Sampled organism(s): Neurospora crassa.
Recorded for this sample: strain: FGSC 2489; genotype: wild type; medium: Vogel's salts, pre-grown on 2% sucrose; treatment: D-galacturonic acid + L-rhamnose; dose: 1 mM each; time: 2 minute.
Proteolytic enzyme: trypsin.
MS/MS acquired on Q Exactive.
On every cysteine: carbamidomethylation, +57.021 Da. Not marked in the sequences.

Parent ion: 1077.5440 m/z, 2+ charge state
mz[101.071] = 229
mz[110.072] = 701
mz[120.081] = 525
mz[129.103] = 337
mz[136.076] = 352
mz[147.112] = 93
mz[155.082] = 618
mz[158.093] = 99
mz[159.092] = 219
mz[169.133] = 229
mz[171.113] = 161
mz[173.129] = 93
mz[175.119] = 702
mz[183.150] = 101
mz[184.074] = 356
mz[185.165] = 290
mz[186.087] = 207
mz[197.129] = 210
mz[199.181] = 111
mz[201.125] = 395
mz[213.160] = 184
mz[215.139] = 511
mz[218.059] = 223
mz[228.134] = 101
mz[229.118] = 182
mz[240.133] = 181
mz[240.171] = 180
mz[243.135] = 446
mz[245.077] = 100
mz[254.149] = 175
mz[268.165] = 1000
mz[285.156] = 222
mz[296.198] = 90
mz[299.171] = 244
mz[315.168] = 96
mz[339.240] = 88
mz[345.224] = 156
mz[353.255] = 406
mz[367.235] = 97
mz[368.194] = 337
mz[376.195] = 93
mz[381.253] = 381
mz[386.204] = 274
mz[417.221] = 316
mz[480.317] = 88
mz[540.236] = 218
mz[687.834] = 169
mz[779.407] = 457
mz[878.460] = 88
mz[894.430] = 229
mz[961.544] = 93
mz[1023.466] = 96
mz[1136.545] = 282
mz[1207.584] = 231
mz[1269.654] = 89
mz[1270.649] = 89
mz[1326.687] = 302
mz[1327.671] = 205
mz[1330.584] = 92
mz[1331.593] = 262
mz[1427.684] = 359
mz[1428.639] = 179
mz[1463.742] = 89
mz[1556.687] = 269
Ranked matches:
1) LSINAVEGYALEDFSAEAVR (0.90)
PTMs: none
Share of listed intensity explained: 31%
Bond coverage: 9 of 19
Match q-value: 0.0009
Protein match: ATP synthase subunit delta, mitochondrial (des, P56525)
Taxon: Neurospora crassa
What each peak is: {"175.119": "y1", "120.081": "immonium F", "779.407": "y7", "201.125": "b2", "1427.684": "y13", "136.076": "immonium Y", "1136.545": "y10", "386.204": "SINA internal", "299.171": "INA internal", "1207.584": "y11", "894.430": "y8", "285.156": "NAV internal", "345.224": "y3", "158.093": "y1-NH3", "1023.466": "y9", "315.168": "SIN internal", "173.129": "a2", "296.198": "b3-H2O"}